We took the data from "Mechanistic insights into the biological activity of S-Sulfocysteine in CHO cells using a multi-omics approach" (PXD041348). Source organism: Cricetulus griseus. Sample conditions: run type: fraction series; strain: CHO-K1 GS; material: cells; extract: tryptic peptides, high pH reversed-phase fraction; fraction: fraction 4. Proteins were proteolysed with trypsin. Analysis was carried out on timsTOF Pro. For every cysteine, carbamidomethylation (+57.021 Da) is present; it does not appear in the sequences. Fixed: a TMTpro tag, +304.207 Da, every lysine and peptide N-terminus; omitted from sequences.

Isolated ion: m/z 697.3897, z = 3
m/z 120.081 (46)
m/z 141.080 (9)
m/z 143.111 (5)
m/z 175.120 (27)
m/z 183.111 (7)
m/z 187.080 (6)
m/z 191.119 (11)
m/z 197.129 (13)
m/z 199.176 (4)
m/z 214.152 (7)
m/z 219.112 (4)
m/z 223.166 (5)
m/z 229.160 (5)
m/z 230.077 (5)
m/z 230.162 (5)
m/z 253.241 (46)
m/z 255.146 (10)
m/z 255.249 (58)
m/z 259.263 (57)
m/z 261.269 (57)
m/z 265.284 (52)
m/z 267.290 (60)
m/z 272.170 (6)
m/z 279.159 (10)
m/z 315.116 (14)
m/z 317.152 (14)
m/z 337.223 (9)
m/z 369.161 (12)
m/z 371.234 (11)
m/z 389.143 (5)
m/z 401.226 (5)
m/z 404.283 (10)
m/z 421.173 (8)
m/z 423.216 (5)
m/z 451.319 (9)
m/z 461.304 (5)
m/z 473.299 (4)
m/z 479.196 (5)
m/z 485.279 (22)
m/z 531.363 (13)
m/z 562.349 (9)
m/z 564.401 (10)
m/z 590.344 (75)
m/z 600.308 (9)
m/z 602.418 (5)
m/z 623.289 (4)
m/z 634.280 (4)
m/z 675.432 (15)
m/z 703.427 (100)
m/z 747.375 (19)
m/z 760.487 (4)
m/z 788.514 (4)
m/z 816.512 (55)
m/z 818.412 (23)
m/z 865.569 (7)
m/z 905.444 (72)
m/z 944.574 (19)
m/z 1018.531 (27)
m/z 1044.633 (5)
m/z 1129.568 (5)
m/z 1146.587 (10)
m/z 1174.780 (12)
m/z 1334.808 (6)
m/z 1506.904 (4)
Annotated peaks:
* 120.08 = Imm-F
* 175.12 = y1
* 191.12 = internal AF-CO
* 197.13 = internal VP
* 219.11 = internal AF
* 230.08 = internal DN
* 255.15 = y2-NH3
* 272.17 = y2
* 371.23 = y3
* 404.28 = b1
* 421.17 = internal SAFD
* 461.30 = b2
* 485.28 = y4
* 562.35 = a3
* 590.34 = b3
* 600.31 = y5
* 675.43 = a4
* 703.43 = b4
* 747.38 = y6
* 788.51 = a5
* 816.51 = b5
* 818.41 = y7
* 905.44 = y8
* 944.57 = b6
* 1018.53 = y9
* 1129.57 = y10-NH3
* 1146.59 = y10
Possible identities:
  VGELLQQISAFDNVPR (near certain)
Precursor error: -0.9 ppm
Explained intensity: 53%
Bond coverage: 15 of 15
Protein match: Cell growth-regulating nucleolar protein (Lyar, G3GWE6)
Location: 94-109
Taxon: Cricetulus griseus
Precursor neutral mass: 2089.147 Da